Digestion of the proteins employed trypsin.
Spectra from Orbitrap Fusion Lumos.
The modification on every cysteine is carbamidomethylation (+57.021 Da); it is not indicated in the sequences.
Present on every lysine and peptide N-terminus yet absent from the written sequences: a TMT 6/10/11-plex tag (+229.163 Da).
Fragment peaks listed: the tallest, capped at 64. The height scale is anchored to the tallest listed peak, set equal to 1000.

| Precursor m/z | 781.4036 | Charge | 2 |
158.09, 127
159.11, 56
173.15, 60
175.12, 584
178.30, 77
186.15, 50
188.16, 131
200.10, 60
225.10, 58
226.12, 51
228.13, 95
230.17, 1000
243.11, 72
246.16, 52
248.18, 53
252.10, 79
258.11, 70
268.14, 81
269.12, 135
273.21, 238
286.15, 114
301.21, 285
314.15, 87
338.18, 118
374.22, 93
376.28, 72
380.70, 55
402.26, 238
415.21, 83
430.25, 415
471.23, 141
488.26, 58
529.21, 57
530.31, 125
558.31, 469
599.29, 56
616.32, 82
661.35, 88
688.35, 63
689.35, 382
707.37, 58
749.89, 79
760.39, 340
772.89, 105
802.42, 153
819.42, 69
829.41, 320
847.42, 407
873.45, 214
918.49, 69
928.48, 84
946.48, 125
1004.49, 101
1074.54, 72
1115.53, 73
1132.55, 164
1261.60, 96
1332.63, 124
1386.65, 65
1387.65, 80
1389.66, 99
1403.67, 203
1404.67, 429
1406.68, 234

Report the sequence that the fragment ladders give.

The 2+ precursor ion, m/z 781.4036, has neutral mass 1560.793 Da.

The y series goes from the C-terminus, and its starting value is water plus a proton (19.018):
y1 175.12: +156.10 = R
y3 374.22: +199.10 = maybe A + Q; order not shown
y4 488.26: +114.04 = N
y5 616.32: +128.06 = Q
y7 802.42: +186.10 = maybe S + V; order not shown
y8 873.45: +71.03 = A
y9 1004.49: +131.04 = M
y10 1132.55: +128.06 = Q
y11 1261.60: +129.05 = E
The last y ion falls 300.20 short of MH+, which corresponds to A with the terminal +229.16

b ions: N-terminus first, starting mass one proton (1.007):
b1 301.21: +300.20 = A with the terminal +229.16
b2 430.25: +129.04 = E
b3 558.31: +128.06 = Q
b4 689.35: +131.04 = M
b5 760.39: +71.04 = A
b6 847.42: +87.03 = S
b7 946.48: +99.06 = V
b8 1074.54: +128.06 = Q

From these steps alone: AEQMASVQN[199.10 Da]R.

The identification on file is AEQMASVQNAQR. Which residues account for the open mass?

199.10 Da is AQ, whose residues add up to 199.096.
The whole peptide comes to 1560.788 Da, against 1560.793 measured.

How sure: high, 99%
Assignments: {"175.12": "y1+", "374.22": "y3+", "488.26": "y4+", "616.32": "y5+", "802.42": "y7+", "873.45": "y8+", "1004.49": "y9+", "1132.55": "y10+", "1261.60": "y11+", "301.21": "b1+", "430.25": "b2+", "558.31": "b3+", "689.35": "b4+", "760.39": "b5+", "847.42": "b6+", "946.48": "b7+", "1074.54": "b8+", "158.09": "y1-NH3+", "286.15": "y2-NH3+", "471.23": "y4-NH3+", "599.29": "y5-NH3+", "1115.53": "y10-NH3+", "829.41": "b6-H2O+", "928.48": "b7-H2O+", "273.21": "a1+", "402.26": "a2+", "530.31": "a3+", "661.35": "a4+", "819.42": "a6+", "918.49": "a7+", "772.89": "parent-NH3++", "200.10": "int AQ", "228.13": "int VQ", "243.11": "int QN", "258.11": "int EQ", "314.15": "int QNA", "230.17": "cleaved tag"}